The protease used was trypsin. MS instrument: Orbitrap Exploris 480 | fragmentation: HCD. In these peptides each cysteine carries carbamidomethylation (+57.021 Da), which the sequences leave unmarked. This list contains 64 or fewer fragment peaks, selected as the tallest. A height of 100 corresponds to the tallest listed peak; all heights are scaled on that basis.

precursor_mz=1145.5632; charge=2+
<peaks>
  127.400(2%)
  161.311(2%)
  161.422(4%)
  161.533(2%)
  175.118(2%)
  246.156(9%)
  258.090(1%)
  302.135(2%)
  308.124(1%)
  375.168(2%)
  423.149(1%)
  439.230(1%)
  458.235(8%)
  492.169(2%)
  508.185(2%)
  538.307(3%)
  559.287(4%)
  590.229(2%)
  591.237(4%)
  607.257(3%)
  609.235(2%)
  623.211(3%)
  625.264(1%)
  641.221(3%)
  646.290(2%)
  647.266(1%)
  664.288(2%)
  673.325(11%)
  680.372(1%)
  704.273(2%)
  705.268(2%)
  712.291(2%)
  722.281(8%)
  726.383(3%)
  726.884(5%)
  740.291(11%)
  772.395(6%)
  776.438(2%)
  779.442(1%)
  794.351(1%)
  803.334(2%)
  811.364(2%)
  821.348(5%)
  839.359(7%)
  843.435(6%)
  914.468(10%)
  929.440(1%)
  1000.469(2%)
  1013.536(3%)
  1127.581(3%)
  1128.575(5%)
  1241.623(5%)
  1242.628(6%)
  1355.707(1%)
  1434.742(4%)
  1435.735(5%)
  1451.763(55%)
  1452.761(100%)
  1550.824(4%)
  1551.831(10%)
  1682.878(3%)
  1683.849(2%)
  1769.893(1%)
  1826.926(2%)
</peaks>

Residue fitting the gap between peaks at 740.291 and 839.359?
The observed gap, 99.068, agrees with the residue mass of valine (V), 99.068.

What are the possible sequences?
VDSYGSMVPINNVAAVNTPDAR
Probability correct: 0.99
Could also be: nothing close

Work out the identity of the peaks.
y1: 175.118
y2: 246.156
b3: 302.135
int. SYG: 308.124
int. GSMV: 375.168
int. DSYG: 423.149
int. PINN: 439.230
y4: 458.235
y5: 559.287
b6-H2O: 591.237
y6: 673.325
b7-H2O: 722.281
y14^2+: 726.383
y14^2+ 13C: 726.884
b7: 740.291
y7: 772.395
a8: 811.364
b8-H2O: 821.348
b8: 839.359
y8: 843.435
y9: 914.468
y10: 1013.536
y11: 1127.581
y12: 1241.623
y12 13C: 1242.628
y14-NH3: 1434.742
y14-NH3 13C: 1435.735
y14: 1451.763
y15: 1550.824

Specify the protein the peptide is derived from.
Ribosome-recycling factor (frr, A0A139LQM8, Bacteroides intestinalis), residues 44 to 65.